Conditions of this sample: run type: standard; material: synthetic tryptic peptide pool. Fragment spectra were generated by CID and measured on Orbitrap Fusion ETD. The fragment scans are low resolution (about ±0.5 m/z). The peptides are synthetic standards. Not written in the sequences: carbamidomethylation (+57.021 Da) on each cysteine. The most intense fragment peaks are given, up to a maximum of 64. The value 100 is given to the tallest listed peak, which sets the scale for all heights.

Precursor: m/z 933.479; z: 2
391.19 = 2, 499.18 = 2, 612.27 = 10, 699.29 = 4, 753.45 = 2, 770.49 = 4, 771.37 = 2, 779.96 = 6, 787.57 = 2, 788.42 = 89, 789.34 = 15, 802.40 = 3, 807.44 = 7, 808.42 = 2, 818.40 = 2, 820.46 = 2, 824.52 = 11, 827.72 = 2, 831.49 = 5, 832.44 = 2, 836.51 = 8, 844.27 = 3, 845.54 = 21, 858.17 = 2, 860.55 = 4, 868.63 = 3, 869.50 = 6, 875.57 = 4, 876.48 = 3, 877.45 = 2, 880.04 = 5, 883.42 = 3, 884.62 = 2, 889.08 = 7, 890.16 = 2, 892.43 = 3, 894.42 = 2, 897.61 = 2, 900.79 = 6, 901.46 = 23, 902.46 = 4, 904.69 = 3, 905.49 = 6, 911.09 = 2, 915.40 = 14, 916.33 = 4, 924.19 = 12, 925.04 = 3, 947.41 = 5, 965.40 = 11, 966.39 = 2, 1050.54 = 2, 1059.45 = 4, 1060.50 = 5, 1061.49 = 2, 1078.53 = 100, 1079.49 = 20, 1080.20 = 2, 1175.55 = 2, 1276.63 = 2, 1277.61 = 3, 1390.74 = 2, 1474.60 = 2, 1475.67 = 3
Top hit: SMPLHQISAIPSQDAISA - high, 99%
Mods: none
Calculated mass: 1864.9353 Da
Share of listed intensity explained: 67%
Bonds covered: 8 of 17
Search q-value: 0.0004
Termini: one end was not made by the enzyme
Order not shown by the fragments: S1-M2, P3-I7, S12-Q13, D14-I16, S17-A18
Peak identities: 788.42 (y8); 901.46 (y9); 1059.45 (y11); 824.52 (y16++); 807.44 (b7); 894.42 (b8); 965.40 (b9); 1078.53 (b10); 1175.55 (b11); 1390.74 (b13); 845.54 (b16++); 770.49 (y8-H2O); 883.42 (y9-H2O); 947.41 (b9-H2O); 1060.50 (b10-H2O); 1050.54 (a10); 924.19 (precursor-H2O++); 808.42 (b7 13C); 884.62 (y9-H2O 13C); 902.46 (y9 13C); 966.39 (b9 13C); 1079.49 (b10 13C)